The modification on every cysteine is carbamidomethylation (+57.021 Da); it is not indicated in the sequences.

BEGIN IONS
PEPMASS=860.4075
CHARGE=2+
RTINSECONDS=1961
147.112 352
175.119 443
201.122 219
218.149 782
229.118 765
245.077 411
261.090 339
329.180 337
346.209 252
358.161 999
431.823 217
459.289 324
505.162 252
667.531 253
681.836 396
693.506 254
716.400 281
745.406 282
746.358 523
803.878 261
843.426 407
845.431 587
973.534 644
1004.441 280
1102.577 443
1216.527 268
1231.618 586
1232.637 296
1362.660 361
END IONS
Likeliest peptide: IDEMEEKEQELQAK, probability 99%
PTMs: none; Formula: C71H118N18O29S; Precursor mass error: -1.6 ppm; Protein match: Sarcolemmal membrane-associated protein (SLMAP, Q14BN4); Protein positions: 346-359; Taxon: Homo sapiens; Observed mass: 1718.800 Da
Peaks accounted for:
- b3, 358.16
- y2, 218.15
- b2, 229.12
- y8, 973.53
- y7, 845.43
- y10, 1231.62
- y12++, 746.36
- y9, 1102.58
- internal-DE, 245.08
- y11++, 681.84
- y11, 1362.66
- y1, 147.11
- internal-EM, 261.09
- y3-NH3, 329.18
- y4, 459.29
- y6, 716.40
- b8, 1004.44
- y13++, 803.88
- y3, 346.21
- internal-DEME, 505.16
- a2, 201.12

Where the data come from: Taxonomy: Homo sapiens. Sample details: material: retinal pigment epithelium, organelle-enriched fraction; clinical group: early AMD (Minnesota Grading System stage 2). Protease: trypsin. Spectra were acquired on Orbitrap Fusion Lumos.